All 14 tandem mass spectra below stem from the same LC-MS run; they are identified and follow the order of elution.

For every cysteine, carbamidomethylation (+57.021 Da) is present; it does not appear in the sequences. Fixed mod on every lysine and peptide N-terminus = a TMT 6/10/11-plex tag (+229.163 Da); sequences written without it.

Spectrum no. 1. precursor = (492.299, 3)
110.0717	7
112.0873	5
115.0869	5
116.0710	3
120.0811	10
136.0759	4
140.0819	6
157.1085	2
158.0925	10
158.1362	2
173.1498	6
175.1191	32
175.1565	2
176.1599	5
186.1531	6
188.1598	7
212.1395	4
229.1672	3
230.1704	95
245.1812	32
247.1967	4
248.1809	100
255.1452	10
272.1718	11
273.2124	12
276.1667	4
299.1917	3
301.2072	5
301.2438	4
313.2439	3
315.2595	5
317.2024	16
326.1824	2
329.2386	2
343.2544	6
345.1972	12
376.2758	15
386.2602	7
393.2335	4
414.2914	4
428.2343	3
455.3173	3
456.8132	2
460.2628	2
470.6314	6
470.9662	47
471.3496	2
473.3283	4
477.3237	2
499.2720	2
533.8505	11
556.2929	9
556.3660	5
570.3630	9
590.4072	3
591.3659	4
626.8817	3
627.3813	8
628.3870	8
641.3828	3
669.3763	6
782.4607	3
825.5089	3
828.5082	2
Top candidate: DM[Oxidation]AGLLKPR
Conf.: fairly confident, 90%
Mods: oxidation on M2 | Measured neutral mass: 1473.875 Da
Peak assignments:
230.1704	intact tag
470.9662	prec-CH4SO+++
175.1191	y1
317.2024	a1
345.1972	b1
272.1718	y2
255.1452	y2-NH3
158.0925	y1-NH3
556.2929	b4-CH4SO
669.3763	b5-CH4SO
112.0873	R-NH3 immonium
428.2343	b2-CH4SO
782.4607	b6-CH4SO
157.1085	y1-H2O
456.8132	y6++
499.2720	b3-CH4SO

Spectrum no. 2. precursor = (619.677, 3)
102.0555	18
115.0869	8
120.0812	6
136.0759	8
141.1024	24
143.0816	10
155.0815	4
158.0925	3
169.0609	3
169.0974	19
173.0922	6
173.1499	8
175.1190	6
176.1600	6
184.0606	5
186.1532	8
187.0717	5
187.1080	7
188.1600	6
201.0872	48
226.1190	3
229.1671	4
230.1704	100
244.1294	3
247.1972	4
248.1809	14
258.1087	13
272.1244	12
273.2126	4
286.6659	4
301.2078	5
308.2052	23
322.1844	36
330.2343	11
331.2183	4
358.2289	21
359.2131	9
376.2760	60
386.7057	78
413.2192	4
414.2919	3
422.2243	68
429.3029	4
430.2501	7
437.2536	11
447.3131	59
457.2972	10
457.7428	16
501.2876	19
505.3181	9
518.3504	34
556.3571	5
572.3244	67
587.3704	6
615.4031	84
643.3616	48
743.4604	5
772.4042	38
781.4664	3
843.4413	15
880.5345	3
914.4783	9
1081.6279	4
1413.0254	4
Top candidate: EAAAAEAAAEGAPAAK
Conf.: confident, 99%
Mods: only the fixed ones | Taxon: Emiliania huxleyi | Measured neutral mass: 1856.009 Da
Peak assignments:
230.1704	intact tag
615.4031	y4
572.3244	b4
376.2760	y1
447.3131	y2
643.3616	b5
201.0872	AE internal
772.4042	b6
518.3504	y3
141.1024	AP-CO internal
308.2052	y4++
501.2876	b3
169.0974	AP internal
102.0555	E immonium
843.4413	b7
258.1087	AEG internal
272.1244	AAE internal
143.0816	AA internal
914.4783	b8
359.2131	b1
115.0869	AA-CO internal
430.2501	b2
173.0922	AE-CO internal
187.0717	EG internal
743.4604	y6
429.3029	y2-H2O
331.2183	a1
169.0609	EG-H2O internal
226.1190	GAP internal

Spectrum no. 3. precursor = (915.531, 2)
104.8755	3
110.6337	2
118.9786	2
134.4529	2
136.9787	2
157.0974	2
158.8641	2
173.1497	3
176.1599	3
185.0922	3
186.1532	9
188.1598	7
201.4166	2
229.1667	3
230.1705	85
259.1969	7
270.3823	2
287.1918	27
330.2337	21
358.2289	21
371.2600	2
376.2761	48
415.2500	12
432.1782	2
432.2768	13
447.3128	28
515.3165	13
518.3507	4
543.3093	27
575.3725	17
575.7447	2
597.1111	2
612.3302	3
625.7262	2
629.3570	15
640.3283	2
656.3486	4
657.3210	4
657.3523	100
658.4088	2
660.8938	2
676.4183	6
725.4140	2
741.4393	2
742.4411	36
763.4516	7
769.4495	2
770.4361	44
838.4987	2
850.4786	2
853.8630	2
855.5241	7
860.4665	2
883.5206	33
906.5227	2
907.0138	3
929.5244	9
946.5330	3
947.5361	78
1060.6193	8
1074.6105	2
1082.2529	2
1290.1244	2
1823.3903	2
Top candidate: GAGQNIIPSSTGAAK
Conf.: confident, 99%
Mods: only the fixed ones | Taxon: Emiliania huxleyi | Measured neutral mass: 1829.047 Da
Peak assignments:
657.3523	b5
230.1705	intact tag
947.5361	y8
376.2761	y1
770.4361	b6
742.4411	a6
883.5206	b7
447.3128	y2
543.3093	b4
287.1918	b1
330.2337	a2
358.2289	b2
575.3725	y4
629.3570	a5
515.3165	a4
415.2500	b3
929.5244	y8-H2O
1060.6193	y9
763.4516	y6
855.5241	a7
259.1969	a1
676.4183	y5
518.3507	y3
185.0922	PS internal
907.0138	prec-NH3++
850.4786	y7
658.4088	y5-H2O
157.0974	PS-CO internal
906.5227	prec-H2O++
640.3283	b5-NH3

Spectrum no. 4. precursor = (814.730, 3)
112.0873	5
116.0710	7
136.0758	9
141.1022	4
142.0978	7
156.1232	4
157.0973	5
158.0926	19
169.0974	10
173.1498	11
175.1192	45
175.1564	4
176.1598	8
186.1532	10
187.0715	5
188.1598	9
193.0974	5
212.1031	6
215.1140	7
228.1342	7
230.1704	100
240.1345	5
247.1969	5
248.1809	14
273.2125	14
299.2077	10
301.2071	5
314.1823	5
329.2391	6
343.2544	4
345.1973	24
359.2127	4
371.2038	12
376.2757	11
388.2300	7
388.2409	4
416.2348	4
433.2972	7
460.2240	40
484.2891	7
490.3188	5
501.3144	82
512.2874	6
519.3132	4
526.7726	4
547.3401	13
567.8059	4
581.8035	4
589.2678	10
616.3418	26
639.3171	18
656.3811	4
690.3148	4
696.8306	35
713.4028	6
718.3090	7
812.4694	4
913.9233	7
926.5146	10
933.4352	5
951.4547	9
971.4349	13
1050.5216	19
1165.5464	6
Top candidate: DDEESKDDVGYDDIGGVR
Conf.: confident, 99%
Mods: only the fixed ones | Taxon: Emiliania huxleyi | Measured neutral mass: 2441.168 Da
Peak assignments:
230.1704	intact tag
501.3144	y5
175.1192	y1
460.2240	b2
696.8306	b8++
616.3418	y6
345.1973	b1
1050.5216	y10
158.0926	y1-NH3
639.3171	b7++
971.4349	b13++
371.2038	y4-NH3
589.2678	b3
136.0758	Y immonium
951.4547	y9
718.3090	b4
484.2891	y5-NH3
388.2300	y4
228.1342	IGG internal
913.9233	b12++
1165.5464	y11
314.1823	y3-NH3
112.0873	R-NH3 immonium
933.4352	y9-H2O
157.0973	VG internal
581.8035	b6++
690.3148	a4

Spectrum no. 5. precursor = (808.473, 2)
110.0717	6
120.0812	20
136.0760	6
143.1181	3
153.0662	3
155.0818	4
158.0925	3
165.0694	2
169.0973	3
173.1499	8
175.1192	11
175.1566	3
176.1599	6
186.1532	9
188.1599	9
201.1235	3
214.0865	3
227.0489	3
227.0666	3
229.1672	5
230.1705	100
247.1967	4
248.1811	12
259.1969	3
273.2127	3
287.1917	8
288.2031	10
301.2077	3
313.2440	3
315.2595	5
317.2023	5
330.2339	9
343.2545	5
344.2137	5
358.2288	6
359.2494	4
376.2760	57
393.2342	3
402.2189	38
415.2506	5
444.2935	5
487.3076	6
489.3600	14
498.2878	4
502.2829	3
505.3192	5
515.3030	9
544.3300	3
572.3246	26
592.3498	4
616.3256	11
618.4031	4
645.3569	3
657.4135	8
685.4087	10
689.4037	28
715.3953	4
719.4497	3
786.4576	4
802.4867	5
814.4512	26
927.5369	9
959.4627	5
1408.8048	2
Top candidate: GDLGIEIPSEK
Conf.: confident, 99%
Mods: only the fixed ones | Taxon: Emiliania huxleyi | Measured neutral mass: 1614.931 Da
Peak assignments:
230.1705	intact tag
376.2760	y1
402.2189	b2
689.4037	y4
572.3246	b4
814.4512	b6
685.4087	b5
515.3030	b3
927.5369	b7
657.4135	a5
287.1917	b1
487.3076	a3
802.4867	y5
505.3192	y2
786.4576	a6
592.3498	y3
359.2494	y1-NH3
393.2342	y5-NH3++
259.1969	a1
544.3300	a4

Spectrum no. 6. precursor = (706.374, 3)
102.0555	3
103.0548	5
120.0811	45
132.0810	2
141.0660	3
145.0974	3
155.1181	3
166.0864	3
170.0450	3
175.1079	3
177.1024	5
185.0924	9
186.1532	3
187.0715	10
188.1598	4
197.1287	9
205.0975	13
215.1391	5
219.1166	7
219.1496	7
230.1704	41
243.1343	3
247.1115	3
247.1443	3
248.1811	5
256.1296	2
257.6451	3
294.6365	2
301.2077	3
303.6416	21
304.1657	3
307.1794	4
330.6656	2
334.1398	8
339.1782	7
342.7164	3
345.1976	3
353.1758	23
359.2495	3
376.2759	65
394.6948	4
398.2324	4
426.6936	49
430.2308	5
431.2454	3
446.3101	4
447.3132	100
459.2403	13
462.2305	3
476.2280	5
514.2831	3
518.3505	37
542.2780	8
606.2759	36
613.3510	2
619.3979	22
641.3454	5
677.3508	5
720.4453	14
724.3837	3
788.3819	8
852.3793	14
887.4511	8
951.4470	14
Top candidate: DNM[Oxidation]VM[Oxidation]VFGEITTAAK
Conf.: confident, 99%
Mods: oxidation on M3 and oxidation on M5 | Measured neutral mass: 2116.100 Da
Peak assignments:
447.3132	y2
376.2759	y1
120.0811	F immonium
230.1704	intact tag
518.3505	y3
606.2759	b3
619.3979	y4
852.3793	b5
720.4453	y5
951.4470	b6
205.0975	FG internal
459.2403	b2
187.0715	GE internal
197.1287	IT-H2O internal
334.1398	FGE internal
788.3819	b5-CH4SO
887.4511	b6-CH4SO
542.2780	b3-CH4SO
219.1166	M[Oxidation]V-CO internal
219.1496	VF-CO internal
177.1024	FG-CO internal
215.1391	IT internal
641.3454	b4-CH4SO
247.1443	VF internal
243.1343	EI internal
304.1657	VFG internal
345.1976	b1
431.2454	a2
102.0555	E immonium
247.1115	M[Oxidation]V internal
359.2495	y1-NH3

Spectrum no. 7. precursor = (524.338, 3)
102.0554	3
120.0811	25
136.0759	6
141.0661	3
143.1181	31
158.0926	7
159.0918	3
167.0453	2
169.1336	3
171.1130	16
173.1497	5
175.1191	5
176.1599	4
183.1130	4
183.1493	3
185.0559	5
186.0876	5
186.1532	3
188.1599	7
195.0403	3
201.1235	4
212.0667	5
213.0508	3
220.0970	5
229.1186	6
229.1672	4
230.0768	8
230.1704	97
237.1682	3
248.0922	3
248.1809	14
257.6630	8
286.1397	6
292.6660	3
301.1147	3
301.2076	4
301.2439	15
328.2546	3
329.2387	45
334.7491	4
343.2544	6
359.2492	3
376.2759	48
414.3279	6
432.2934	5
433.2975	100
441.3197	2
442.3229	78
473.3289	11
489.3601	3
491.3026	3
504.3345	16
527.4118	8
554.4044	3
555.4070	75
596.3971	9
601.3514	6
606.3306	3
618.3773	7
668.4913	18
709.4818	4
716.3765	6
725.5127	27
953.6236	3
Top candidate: VLILGLDNAGK
Conf.: confident, 99%
Mods: only the fixed ones | Taxon: Emiliania huxleyi | Measured neutral mass: 1569.992 Da
Peak assignments:
433.2975	y2
230.1704	intact tag
442.3229	b2
555.4070	b3
376.2759	y1
329.2387	b1
143.1181	LG-CO internal
725.5127	b5
668.4913	b4
504.3345	y3
171.1130	LG internal
301.2439	a1
527.4118	a3
230.0768	DN internal
158.0926	NA-CO internal
618.3773	y4
601.3514	y4-NH3
414.3279	a2
286.1397	GLD internal
716.3765	y5-NH3
229.1186	LD internal
186.0876	NA internal
201.1235	LD-CO internal
301.1147	DNA internal
953.6236	b7
359.2492	y1-NH3

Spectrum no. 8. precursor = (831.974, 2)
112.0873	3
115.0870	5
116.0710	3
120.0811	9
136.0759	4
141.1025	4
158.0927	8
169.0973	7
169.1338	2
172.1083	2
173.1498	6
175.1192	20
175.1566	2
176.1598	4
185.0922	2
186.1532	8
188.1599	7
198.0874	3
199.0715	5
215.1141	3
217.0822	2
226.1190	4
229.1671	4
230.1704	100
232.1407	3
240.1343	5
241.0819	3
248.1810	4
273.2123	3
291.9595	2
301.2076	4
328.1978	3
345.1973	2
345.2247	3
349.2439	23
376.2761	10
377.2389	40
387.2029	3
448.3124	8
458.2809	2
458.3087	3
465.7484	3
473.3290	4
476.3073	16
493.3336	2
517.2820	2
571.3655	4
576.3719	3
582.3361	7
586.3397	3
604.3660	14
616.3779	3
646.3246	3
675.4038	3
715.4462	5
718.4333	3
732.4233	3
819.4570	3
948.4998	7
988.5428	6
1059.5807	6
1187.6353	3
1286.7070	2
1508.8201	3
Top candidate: FVQAGSEVSALLGR
Conf.: confident, 99%
Mods: only the fixed ones | Taxon: Emiliania huxleyi | Measured neutral mass: 1661.933 Da
Peak assignments:
230.1704	intact tag
377.2389	b1
349.2439	a1
175.1192	y1
476.3073	b2
604.3660	b3
120.0811	F immonium
158.0927	y1-NH3
448.3124	a2
948.4998	b7
988.5428	y10
1059.5807	y11
199.0715	SE-H2O internal
715.4462	y7
215.1141	y2-NH3
232.1407	y2
675.4038	b4
732.4233	b5
328.1978	y3-NH3
576.3719	a3
1187.6353	y12
345.2247	y3
458.3087	y4
112.0873	R-NH3 immonium
819.4570	b6
616.3779	y6
217.0822	SE internal
1286.7070	y13

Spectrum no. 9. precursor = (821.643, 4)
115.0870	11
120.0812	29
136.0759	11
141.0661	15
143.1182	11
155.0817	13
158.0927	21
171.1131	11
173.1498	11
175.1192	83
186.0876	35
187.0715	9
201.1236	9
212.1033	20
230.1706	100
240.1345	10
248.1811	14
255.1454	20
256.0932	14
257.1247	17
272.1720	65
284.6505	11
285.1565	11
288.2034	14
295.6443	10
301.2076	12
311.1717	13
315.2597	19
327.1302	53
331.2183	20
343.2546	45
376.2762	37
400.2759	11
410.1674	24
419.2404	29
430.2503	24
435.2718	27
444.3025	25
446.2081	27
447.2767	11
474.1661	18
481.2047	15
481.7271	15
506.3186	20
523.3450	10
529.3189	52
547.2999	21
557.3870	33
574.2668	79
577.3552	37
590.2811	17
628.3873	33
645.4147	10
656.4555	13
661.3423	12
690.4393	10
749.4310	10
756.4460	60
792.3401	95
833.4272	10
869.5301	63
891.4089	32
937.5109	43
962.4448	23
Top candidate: AECSDVANAVLDGTDAVM[Oxidation]LSGETANGAFPR
Conf.: fairly confident, 90%
Mods: oxidation on M18 | Measured neutral mass: 3282.543 Da
Peak assignments:
230.1706	intact tag
792.3401	b5
175.1192	y1
272.1720	y2
891.4089	b6
419.2404	y3
120.0812	F immonium
430.2503	b2
962.4448	b7
158.0927	y1-NH3
547.2999	y5
255.1454	y2-NH3
590.2811	b3
257.1247	ANA internal
301.2076	b1
661.3423	y6
285.1565	VAN internal
833.4272	y8

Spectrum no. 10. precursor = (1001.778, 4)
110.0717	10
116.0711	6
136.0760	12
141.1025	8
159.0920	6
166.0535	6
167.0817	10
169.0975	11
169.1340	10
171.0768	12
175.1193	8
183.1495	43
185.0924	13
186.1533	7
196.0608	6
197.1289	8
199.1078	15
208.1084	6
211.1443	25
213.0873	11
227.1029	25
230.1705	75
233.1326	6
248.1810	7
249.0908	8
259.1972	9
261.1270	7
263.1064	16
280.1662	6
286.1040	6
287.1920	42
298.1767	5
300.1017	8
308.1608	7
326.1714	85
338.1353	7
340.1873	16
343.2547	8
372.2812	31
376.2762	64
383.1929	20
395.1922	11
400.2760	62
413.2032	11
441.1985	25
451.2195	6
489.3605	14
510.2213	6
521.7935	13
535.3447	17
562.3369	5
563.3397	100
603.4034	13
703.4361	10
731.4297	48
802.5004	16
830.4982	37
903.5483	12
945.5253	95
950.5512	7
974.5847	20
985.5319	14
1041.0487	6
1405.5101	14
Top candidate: GIYPAVDPLDSTSTM[Oxidation]LQPEIVGAEHYATAQNIK
Conf.: fairly confident, 90%
Mods: oxidation on M15 | Taxon: Emiliania huxleyi | Measured neutral mass: 4003.083 Da
Peak assignments:
563.3397	b3
945.5253	b7
326.1714	DPL internal
230.1705	intact tag
376.2762	y1
400.2760	b2
731.4297	b5
183.1495	PL-CO internal
287.1920	b1
830.4982	b6
372.2812	a2
441.1985	DPLD internal
211.1443	PL internal
227.1029	PE internal
974.5847	y7
383.1929	PAVD internal
535.3447	a3
340.1873	PEI internal
802.5004	y5
199.1078	PE-CO internal
985.5319	y16++
489.3605	y2
185.0924	DP-CO internal
603.4034	y3
903.5483	y6
136.0760	Y immonium
169.0975	PA internal
413.2032	PLDS internal
213.0873	DP internal
110.0717	H immonium
703.4361	a5
259.1972	a1
141.1025	PA-CO internal
249.0908	TM[Oxidation] internal
261.1270	M[Oxidation]L internal
233.1326	M[Oxidation]L-CO internal
1041.0487	y17-NH3++

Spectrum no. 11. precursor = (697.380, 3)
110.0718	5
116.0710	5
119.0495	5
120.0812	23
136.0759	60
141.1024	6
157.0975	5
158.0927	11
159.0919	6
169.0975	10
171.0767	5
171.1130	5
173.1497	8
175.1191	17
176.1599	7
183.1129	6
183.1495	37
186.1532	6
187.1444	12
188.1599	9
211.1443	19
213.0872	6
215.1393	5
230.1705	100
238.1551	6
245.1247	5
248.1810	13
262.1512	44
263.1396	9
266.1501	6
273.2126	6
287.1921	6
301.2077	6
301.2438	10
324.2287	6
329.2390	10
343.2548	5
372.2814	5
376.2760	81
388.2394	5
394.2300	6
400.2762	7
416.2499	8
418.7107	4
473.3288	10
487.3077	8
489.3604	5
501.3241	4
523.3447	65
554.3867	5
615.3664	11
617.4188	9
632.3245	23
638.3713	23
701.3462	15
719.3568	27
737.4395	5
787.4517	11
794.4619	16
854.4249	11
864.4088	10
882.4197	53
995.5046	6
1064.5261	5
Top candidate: WTDSYISTIGVDFK
Conf.: confident, 99%
Mods: only the fixed ones | Taxon: Emiliania huxleyi | Measured neutral mass: 2089.118 Da
Peak assignments:
230.1705	intact tag
376.2760	y1
523.3447	y2
136.0759	Y immonium
882.4197	b5
719.3568	b4
632.3245	b3
638.3713	y3
120.0812	F immonium
794.4619	y5
701.3462	b4-H2O
187.1444	TI-CO internal
854.4249	a5
864.4088	b5-H2O
416.2499	b1
159.0919	W immonium
995.5046	b6
1064.5261	b7-H2O
737.4395	y4
157.0975	GV internal
215.1393	TI internal
171.1130	IG internal

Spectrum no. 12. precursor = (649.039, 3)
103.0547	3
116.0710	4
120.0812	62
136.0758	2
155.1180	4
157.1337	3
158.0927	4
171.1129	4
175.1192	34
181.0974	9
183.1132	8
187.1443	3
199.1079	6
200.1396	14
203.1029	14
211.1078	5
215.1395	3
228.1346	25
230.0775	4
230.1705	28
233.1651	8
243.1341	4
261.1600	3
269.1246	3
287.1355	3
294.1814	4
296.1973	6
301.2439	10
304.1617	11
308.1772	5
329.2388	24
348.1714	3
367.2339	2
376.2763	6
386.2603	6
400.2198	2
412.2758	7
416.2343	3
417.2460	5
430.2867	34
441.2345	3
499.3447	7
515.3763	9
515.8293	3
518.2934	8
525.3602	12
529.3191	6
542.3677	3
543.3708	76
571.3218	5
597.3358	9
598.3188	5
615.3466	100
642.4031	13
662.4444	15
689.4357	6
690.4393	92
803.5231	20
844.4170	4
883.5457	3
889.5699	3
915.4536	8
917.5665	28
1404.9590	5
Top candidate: VTLFLNLANDPTIER
Conf.: confident, 99%
Mods: only the fixed ones | Taxon: Emiliania huxleyi | Measured neutral mass: 1944.095 Da
Peak assignments:
615.3466	y5
690.4393	b4
543.3708	b3
120.0812	F immonium
175.1192	y1
430.2867	b2
230.1705	intact tag
917.5665	b6
228.1346	LN internal
329.2388	b1
803.5231	b5
662.4444	a4
200.1396	LN-CO internal
525.3602	b3-H2O
304.1617	y2
301.2439	a1
515.3763	a3
597.3358	y5-H2O
181.0974	PT-H2O internal
233.1651	LF-CO internal
915.4536	y8
518.2934	y4
412.2758	b2-H2O
199.1079	PT internal
417.2460	y3
308.1772	y5++
598.3188	y5-NH3
844.4170	y7
171.1129	PT-CO internal
158.0927	y1-NH3
230.0775	ND internal
243.1341	IE internal
261.1600	LF internal
441.2345	PTIE internal
287.1355	y2-NH3
215.1395	TL internal
889.5699	a6
187.1443	TL-CO internal
400.2198	y3-NH3

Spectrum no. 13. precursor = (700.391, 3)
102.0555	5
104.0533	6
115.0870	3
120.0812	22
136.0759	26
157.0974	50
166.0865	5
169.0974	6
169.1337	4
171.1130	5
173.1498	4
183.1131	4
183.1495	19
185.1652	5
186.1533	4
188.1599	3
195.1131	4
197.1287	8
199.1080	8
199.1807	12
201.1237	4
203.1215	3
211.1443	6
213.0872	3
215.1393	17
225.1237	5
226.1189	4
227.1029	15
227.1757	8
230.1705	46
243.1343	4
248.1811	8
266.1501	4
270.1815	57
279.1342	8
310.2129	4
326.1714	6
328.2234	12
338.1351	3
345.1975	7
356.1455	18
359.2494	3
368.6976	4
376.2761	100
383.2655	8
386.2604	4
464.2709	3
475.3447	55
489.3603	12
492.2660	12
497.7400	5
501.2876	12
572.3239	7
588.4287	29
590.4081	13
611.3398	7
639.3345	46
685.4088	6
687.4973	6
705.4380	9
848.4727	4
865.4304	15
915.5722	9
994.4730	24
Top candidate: DFFPEEISSMVLVK
Conf.: confident, 99%
Mods: only the fixed ones | Measured neutral mass: 2098.151 Da
Peak assignments:
376.2761	y1
475.3447	y2
639.3345	b3
230.1705	intact tag
588.4287	y3
994.4730	b6
120.0812	F immonium
356.1455	PEE internal
215.1393	EI-CO internal
865.4304	b5
227.1029	PE internal
492.2660	b2
199.1080	PE-CO internal
611.3398	a3
345.1975	b1
687.4973	y4
104.0533	M immonium
225.1237	EI-H2O internal
102.0555	E immonium
183.1131	IS-H2O internal
243.1343	EI internal
201.1237	IS internal
464.2709	a2
338.1351	PEE-H2O internal
359.2494	y1-NH3

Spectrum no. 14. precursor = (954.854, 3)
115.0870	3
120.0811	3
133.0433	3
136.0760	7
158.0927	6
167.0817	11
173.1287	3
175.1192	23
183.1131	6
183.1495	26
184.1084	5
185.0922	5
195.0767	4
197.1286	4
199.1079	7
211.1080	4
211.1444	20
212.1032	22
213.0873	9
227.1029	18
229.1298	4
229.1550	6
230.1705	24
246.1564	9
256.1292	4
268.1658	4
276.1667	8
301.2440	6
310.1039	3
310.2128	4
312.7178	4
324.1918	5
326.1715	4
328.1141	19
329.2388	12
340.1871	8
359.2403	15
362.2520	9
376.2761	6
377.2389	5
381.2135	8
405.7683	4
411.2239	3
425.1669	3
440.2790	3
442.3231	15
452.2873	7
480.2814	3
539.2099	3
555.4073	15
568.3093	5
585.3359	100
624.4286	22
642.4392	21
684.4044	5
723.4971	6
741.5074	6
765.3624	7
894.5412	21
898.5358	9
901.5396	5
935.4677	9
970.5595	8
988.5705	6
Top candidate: VLLSVCSLLTDPNPDDPLVPEIAR
Conf.: confident, 99%
Mods: only the fixed ones | Measured neutral mass: 2861.540 Da
Peak assignments:
585.3359	y5
183.1495	PL-CO internal
230.1705	intact tag
175.1192	y1
624.4286	b4-H2O
212.1032	PN internal
642.4392	b4
894.5412	y8
211.1444	PL internal
328.1141	PDD internal
227.1029	PE internal
442.3231	b2
555.4073	b3
359.2403	y3
329.2388	b1
246.1564	y2
213.0873	DP internal
970.5595	b7-H2O
340.1871	PEI internal
199.1079	PE-CO internal
301.2440	a1
741.5074	b5
158.0927	y1-NH3
988.5705	b7
723.4971	b5-H2O
568.3093	y5-NH3
185.0922	DP-CO internal
184.1084	PN-CO internal
684.4044	y6
901.5396	b6
229.1298	y2-NH3
310.2128	PLV internal
326.1715	DPL internal
197.1286	VP internal
411.2239	PEIA internal
133.0433	C(cam) immonium
539.2099	PNPDD internal
425.1669	PDDP internal

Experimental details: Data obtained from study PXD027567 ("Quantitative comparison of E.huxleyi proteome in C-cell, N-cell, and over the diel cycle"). In terms of species, the sample is from Emiliania huxleyi. Enzyme used for proteolysis: trypsin. MS/MS on Q Exactive HF, fragmentation by HCD.